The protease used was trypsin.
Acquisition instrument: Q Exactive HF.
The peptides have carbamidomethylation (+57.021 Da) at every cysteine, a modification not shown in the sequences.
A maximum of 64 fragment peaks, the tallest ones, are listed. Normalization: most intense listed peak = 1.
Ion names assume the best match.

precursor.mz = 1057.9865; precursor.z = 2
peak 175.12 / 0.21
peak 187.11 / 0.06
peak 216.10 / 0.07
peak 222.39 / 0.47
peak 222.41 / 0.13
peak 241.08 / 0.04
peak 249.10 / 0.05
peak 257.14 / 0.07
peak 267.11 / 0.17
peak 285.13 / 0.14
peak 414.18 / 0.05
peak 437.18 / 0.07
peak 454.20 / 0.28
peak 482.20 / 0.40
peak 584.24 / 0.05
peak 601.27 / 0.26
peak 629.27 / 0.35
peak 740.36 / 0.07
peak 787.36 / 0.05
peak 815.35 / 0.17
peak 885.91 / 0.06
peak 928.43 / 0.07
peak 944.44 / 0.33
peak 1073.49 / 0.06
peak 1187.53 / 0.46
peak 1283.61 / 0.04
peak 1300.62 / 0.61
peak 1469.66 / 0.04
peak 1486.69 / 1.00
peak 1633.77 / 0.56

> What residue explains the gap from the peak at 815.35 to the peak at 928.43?
The difference is 113.08, which corresponds to leucine or isoleucine (L/I), residue mass 113.08.

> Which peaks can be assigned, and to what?
175.12 [y1 +R], 740.36 [y6], 944.44 [y8 +GF], 1073.49 [y9 +E], 1187.53 [y10 +N], 1300.62 [y11 +L], 1486.69 [y12 +W], 1633.77 [y13 +F], 885.91 [y14++ +H], 216.10 [b2 +TN], 482.20 [b4 +EH], 629.27 [b5 +F], 815.35 [b6 +W], 928.43 [b7 +L], 1469.66 [y12-NH3], 454.20 [a4], 601.27 [a5], 787.36 [a6], 249.10 [int. EH-H2O], 257.14 [int. HF-CO], 267.11 [int. EH], 285.13 [int. HF], 414.18 [int. EHF]

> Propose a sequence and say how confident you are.
TNEHFWLNEGFTTYAER (confidence 99%)

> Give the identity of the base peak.
Peak at m/z 1486.69, assigned y12: the last 12 residues (WLNEGFTTYAER), charge 1+.

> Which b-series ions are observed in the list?
b2, b4, b5, b6 and b7.